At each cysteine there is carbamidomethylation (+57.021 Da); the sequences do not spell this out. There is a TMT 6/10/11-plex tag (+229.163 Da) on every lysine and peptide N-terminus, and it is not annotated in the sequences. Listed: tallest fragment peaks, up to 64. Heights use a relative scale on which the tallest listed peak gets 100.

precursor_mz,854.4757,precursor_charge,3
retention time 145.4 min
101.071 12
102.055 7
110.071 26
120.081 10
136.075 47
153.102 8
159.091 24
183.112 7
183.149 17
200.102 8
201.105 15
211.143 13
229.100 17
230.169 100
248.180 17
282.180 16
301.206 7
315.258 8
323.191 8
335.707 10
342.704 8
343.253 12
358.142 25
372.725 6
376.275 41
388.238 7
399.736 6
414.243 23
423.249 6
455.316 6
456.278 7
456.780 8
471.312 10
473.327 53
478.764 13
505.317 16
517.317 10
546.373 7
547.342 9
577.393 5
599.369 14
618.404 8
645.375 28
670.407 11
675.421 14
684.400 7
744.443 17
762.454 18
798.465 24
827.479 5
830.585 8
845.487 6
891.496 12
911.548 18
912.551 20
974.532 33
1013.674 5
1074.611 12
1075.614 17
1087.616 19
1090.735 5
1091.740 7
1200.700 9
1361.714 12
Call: SSLQVTELLPMEIESGLEK
Posterior probability: 99%
Molecular formula: C107[13C]8H195N23[15N]2O37S | Monoisotopic mass: 2560.4076 Da | Matched intensity: 40% | Bonds covered: 13 of 18 | From protein: Complex I assembly factor TIMMDC1, mitochondrial (Timmdc1, Q8BUY5) | Residues: 238-256 | Order taken from the database: S1-L3, P10-I13
Annotated peaks: 101.071 is immonium Q, 102.055 is immonium E, 230.169 is whole tag, 358.142 is internal PME, 372.725 is y5-H2O^2, 376.275 is y1, 505.317 is y2, 517.317 is b3, 618.404 is y3, 645.375 is b4, 675.421 is y4, 744.443 is b5, 762.454 is y5, 827.479 is b6-H2O, 845.487 is b6, 891.496 is y6, 974.532 is b7, 1087.616 is b8, 1200.700 is b9, 1361.714 is y10

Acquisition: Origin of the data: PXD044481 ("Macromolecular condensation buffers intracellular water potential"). The material is from Mus musculus. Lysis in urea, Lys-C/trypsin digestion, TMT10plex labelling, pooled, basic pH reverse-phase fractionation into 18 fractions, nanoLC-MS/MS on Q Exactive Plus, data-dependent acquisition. Recorded for this sample: material: primary lung fibroblasts; tmt channels: control, hypoosmotic, hyperosmotic, low temperature, high temperature (duplicates) mixed in one run. Digestion was done with trypsin. Acquired with HCD fragmentation.